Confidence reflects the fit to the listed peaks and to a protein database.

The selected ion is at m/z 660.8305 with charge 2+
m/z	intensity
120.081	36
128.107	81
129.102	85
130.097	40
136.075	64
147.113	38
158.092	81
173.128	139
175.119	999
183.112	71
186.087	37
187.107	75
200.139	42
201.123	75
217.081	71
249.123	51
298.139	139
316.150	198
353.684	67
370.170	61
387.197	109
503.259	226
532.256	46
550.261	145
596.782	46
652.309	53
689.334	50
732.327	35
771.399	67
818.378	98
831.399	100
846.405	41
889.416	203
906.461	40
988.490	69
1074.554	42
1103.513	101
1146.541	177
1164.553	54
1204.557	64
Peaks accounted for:
175.12 → y1+ +R
387.20 → y3+ +PD
550.26 → y4+ +Y
353.68 → y5++ +R
503.26 → y8++ +VAE
201.12 → b2+ +VT
316.15 → b3+ +D
771.40 → b7+
1146.54 → b10+ +YPD
158.09 → y1-NH3+
370.17 → y3-NH3+
532.26 → y4-H2O+
689.33 → y5-NH3+
818.38 → y6-NH3+
889.42 → y7-NH3+
988.49 → y8-NH3+
1103.51 → y9-NH3+
1204.56 → y10-NH3+
183.11 → b2-H2O+
298.14 → b3-H2O+
173.13 → a2+
217.08 → internal TD
136.08 → Imm-Y
Proposed peptide: VTDVAERYPDR
Probability correct: 0.99
Other candidates: none close
Theoretical neutral mass: 1319.6470 Da
Precursor error: -0.4 ppm
Matched intensity: 79%
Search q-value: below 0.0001
From protein: glycerophosphodiester phosphodiesterase (glpQ, B4EWY9)
Residues: 84-94
Protein's organism: Proteus mirabilis
Precursor neutral mass: 1319.646 Da

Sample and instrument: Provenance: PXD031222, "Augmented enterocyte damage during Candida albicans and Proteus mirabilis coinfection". The study covers Candida albicans and Proteus mirabilis HI4320. The sample: strain: HI4320; medium: KBM cell culture medium; treatment: none (unconditioned medium); time: 5 h. Proteins were subjected to digestion with trypsin. Instrument for these spectra: Q Exactive HF.